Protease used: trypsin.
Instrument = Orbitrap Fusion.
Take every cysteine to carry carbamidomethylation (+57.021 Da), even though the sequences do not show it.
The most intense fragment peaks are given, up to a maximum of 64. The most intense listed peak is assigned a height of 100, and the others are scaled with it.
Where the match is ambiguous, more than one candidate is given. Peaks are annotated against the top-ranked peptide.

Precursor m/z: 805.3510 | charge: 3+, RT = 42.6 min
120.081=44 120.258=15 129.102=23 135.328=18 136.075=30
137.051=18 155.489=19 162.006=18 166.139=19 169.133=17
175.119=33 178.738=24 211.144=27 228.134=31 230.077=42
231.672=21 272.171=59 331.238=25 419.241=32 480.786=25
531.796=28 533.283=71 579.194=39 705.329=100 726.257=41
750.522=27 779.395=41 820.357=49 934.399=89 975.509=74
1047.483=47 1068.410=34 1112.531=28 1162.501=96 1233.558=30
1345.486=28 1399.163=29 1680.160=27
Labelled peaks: 175.119 y1, 272.171 y2, 419.241 y3, 533.283 y4, 705.329 y6, 820.357 y7, 934.399 y8, 1047.483 y9, 1162.501 y10, 1233.558 y11, 579.194 b5, 726.257 b6, 1068.410 b9, 228.134 int NL, 230.077 int DN, 120.081 imm F
First choice: MSCAEFIDNLADLNDGDNFPR
Reliability: 0.99
Other possibilities: none found
Modified residues: only the fixed ones
Error: -0.1 ppm